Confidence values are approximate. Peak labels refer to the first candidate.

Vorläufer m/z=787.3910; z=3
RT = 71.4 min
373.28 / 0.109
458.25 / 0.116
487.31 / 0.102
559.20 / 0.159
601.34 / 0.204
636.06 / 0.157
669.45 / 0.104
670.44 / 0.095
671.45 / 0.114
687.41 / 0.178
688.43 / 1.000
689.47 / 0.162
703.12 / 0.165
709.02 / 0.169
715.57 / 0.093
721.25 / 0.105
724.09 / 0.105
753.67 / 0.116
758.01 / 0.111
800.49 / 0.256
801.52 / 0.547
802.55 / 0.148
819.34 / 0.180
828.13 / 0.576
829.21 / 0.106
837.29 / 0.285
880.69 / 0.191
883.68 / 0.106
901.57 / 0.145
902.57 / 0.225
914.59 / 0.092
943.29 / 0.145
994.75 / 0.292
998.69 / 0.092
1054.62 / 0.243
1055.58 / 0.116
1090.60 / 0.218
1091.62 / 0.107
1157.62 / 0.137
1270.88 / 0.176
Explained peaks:
y3	373.28
y4	487.31
y5	601.34
y6	688.43
y7	801.52
y8	902.57
y10	1090.60
y13 2+	724.09
y16 2+	901.57
b4	458.25
b5	559.20
b6	687.41
b7	800.49
b8	914.59
b10	1157.62
b11 2+	636.06
b16 2+	880.69
b18 2+	994.75
b6-H2O	669.45
b15-H2O 2+	828.13
b15 2+ or y15 2+	837.29
y6 isotope	689.47
y7 isotope	802.55
y10 isotope	1091.62
Peptide: SLQETQINQDISTTISNNPEK (0.99)
Modified residues: none | Molecular formula: C97H162N28O40 | Theoretical neutral mass: 2359.1503 Da | Error: +0.4 ppm | Cleavages seen: 13 of 20 | Species: Mesomycoplasma hyopneumoniae | Neutral mass: 2359.151 Da

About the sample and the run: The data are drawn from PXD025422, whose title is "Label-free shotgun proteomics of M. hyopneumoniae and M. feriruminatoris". Species listed for the study: Mesomycoplasma hyopneumoniae 232 and Mycoplasma feriruminatoris. Sample conditions: strain: 232; material: cells; medium: Hayflick medium without glucose with 0.5% sodium pyruvate; time: 48 h growth. The digest was prepared with trypsin. Setup: LTQ Orbitrap Velos, CID. MS2 resolution: low (0.5 m/z tolerance).